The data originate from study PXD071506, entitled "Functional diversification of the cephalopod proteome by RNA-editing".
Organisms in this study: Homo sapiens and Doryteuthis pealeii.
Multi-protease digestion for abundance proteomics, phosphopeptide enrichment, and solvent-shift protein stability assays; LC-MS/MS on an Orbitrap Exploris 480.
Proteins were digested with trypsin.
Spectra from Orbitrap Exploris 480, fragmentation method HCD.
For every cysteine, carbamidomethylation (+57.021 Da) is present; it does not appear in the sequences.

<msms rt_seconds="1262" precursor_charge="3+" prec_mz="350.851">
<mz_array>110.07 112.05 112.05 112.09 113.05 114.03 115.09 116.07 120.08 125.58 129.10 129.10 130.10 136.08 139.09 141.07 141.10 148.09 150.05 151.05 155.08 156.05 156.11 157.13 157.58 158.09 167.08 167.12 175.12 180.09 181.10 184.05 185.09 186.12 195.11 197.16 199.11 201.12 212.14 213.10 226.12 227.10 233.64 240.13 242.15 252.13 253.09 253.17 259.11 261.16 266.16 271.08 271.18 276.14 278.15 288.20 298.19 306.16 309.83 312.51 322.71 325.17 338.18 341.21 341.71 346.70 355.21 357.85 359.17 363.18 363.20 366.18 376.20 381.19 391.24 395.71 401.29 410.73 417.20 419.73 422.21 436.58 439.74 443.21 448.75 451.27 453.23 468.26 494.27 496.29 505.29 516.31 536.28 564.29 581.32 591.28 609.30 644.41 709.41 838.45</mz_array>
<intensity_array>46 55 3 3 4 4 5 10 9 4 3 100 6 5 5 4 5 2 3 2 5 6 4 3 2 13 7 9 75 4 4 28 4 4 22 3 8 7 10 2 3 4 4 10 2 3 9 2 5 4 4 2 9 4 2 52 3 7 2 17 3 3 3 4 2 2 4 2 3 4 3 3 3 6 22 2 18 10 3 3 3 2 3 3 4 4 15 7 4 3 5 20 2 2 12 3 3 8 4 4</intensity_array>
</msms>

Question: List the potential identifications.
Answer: DPEKKFMR
Confidence: 0.99
Could also be: none

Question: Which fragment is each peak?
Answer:
175.12 y1+
312.51 y7+++
453.23 y3+
158.09 y1-NH3+
581.32 y4+
410.73 y6-H2O++
120.08 Imm-F
468.26 y7++
306.16 y2+
709.41 y5+
355.21 y5++
185.09 a2+
838.45 y6+
227.10 b4-NH3++
419.73 y6++
112.09 Imm-R-NH3
564.29 y4-NH3+
346.70 y5-NH3++